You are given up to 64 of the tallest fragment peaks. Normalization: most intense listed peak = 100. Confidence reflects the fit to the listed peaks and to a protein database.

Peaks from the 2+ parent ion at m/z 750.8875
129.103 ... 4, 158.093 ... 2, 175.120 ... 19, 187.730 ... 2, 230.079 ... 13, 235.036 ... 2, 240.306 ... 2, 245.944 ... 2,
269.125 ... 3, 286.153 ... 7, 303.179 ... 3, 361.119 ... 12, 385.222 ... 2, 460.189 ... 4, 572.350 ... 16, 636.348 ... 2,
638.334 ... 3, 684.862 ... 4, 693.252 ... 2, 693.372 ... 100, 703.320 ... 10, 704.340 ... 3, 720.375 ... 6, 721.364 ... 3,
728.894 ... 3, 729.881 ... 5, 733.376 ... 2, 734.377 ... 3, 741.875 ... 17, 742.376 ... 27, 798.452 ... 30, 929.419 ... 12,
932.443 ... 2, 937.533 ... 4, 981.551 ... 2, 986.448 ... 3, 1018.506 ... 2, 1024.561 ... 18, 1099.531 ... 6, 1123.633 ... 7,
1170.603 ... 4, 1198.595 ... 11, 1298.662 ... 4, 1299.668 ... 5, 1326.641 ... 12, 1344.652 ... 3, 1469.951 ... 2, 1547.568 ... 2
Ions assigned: 158.093 y1-NH3; 175.120 y1; 230.079 b2; 286.153 y2-NH3; 303.179 y2; 361.119 b3; 385.222 y3-NH3; 460.189 b4; 572.350 y5; 636.348 y11++; 684.862 y12-NH3++; 693.372 y12++; 703.320 b6; 741.875 precursor-H2O++; 742.376 precursor-NH3++; 798.452 y7; 929.419 b8; 937.533 y8-NH3; 986.448 b9; 1024.561 y9-NH3; 1099.531 b10; 1123.633 y10-NH3; 1170.603 a11; 1198.595 b11; 1298.662 a12; 1299.668 a12 isotope; 1326.641 b12
Rank 1: DNMVSRPEGLVQR
Confidence: confident
PTMs: none | Cleavages seen: 10 of 12 | Source protein: Protein translocase subunit SecA (secA, A0ABM9R9V2) | Taxon: Acididesulfobacillus acetoxydans | Order not shown by the fragments: S5-R6, P7-E8

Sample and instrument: Derived from Acididesulfobacillus acetoxydans. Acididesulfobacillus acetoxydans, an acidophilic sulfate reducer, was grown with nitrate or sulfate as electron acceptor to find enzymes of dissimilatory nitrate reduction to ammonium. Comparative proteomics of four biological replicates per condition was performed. Proteolytic enzyme: trypsin. MS instrument: Orbitrap Exploris 480 | fragmentation: HCD.